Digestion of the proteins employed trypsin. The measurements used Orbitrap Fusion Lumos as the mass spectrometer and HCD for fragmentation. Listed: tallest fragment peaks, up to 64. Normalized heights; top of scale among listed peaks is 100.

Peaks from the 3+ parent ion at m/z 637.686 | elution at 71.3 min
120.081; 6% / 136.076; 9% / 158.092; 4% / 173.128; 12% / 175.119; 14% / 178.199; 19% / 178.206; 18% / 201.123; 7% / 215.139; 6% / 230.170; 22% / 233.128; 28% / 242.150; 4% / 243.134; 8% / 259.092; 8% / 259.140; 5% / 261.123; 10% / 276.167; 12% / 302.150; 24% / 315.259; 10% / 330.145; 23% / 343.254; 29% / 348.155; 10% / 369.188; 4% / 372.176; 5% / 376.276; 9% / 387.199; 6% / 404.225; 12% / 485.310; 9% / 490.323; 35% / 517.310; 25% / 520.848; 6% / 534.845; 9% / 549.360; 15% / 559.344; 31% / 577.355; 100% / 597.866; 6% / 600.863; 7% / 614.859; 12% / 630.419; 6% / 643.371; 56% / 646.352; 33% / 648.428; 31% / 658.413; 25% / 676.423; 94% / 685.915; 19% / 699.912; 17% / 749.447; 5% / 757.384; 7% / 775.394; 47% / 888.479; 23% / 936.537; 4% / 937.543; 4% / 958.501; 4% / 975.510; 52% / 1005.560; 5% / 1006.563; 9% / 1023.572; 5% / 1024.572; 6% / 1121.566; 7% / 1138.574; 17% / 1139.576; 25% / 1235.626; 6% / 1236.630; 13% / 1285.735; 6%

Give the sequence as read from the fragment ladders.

Precursor record: m/z 637.686 | charge 3+ | neutral mass 1910.036 Da.

y series, read from the C-terminus, beginning at water plus a proton (19.018):
y1 175.119: +156.101 = R
y2 276.167: +101.048 = T
y3 404.225: +128.058 = Q
y4 517.310: +113.085 = L/I
y5 646.352: +129.042 = E
y6 775.394: +129.042 = E
y7 888.479: +113.085 = L/I
y8 975.510: +87.031 = S
y9 1138.574: +163.064 = Y
y10 1235.626: +97.052 = P
The last y ion falls 675.42 short of MH+, which corresponds to an unresolved gap

Reading from the N-terminal end, the b series starts at a proton (1.007):
b1 343.254: +342.247 = L/I with the terminal +229.16
b2 490.323: +147.069 = F
b3 577.355: +87.032 = S
b4 676.423: +99.068 = V
b6 936.537: +260.114 = perhaps L/I + M(+15.99), or P + Y (order unknown)
b7 1023.572: +87.035 = S

Peptide: [TMT6plex]-IFSVPYSLEELQTR | calculated mass: 1910.035 Da. Note that the steps do not separate L from I.

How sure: 99%
Assignments: 120.081 is Imm-F, 136.076 is Imm-Y, 158.092 is y1-NH3, 173.128 is SL-CO internal, 175.119 is y1, 201.123 is SL internal, 215.139 is LE-CO internal, 230.170 is cleaved tag, 233.128 is PY-CO internal, 242.150 is LQ internal, 243.134 is LE internal, 259.092 is EE internal, 259.140 is y2-NH3, 261.123 is PY internal, 276.167 is y2, 315.259 is a1, 330.145 is PYS-H2O internal, 343.254 is b1, 348.155 is PYS internal, 372.176 is LEE internal, 387.199 is y3-NH3, 404.225 is y3, 490.323 is b2, 517.310 is y4, 549.360 is a3, 559.344 is b3-H2O, 577.355 is b3, 646.352 is y5, 648.428 is a4, 658.413 is b4-H2O, 676.423 is b4, 757.384 is y6-H2O, 775.394 is y6, 888.479 is y7, 936.537 is b6, 937.543 is b6 M+1, 975.510 is y8, 1005.560 is b7-H2O, 1023.572 is b7, 1138.574 is y9, 1235.626 is y10